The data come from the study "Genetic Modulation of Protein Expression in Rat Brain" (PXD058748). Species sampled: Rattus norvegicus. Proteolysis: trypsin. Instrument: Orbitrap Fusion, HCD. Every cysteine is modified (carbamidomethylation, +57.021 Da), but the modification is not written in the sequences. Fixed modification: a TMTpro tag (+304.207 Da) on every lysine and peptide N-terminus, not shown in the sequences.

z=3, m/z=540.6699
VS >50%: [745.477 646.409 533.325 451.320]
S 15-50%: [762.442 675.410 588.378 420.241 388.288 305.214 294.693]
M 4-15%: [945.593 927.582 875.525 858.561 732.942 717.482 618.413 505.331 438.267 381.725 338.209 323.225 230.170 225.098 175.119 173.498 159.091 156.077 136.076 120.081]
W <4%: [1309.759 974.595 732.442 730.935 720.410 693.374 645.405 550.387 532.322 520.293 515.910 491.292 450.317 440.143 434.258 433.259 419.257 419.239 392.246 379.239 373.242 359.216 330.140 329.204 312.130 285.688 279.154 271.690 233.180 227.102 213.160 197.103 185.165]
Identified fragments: 185.165 is int LV-CO | 197.103 is int SH-CO | 213.160 is int LV | 225.098 is int SH | 294.693 is y2++ | 305.214 is intact tag | 312.130 is int SSH | 329.204 is y3-H2O++ | 338.209 is y3++ | 381.725 is y4++ | 392.246 is a1+ | 420.241 is b1+ | 438.267 is y5++ | 451.320 is y1+ | 505.331 is a2+ | 533.325 is b2+ | 588.378 is y2+ | 618.413 is a3+ | 646.409 is b3+ | 675.410 is y3+ | 717.482 is a4+ | 745.477 is b4+ | 762.442 is y4+ | 858.561 is b5+ | 875.525 is y5+ | 927.582 is b6-H2O+ | 945.593 is b6+ | 974.595 is y6+
Rank 1: DILVLSSHK [0.99]
Modifications: only the fixed ones
Chemical formula: C61[13C]14H128N14[15N]4O20
Precursor mass error: -1.5 ppm
Explained intensity: 79%
Observed mass: 1618.988 Da
Order not fixed by the main ion series: none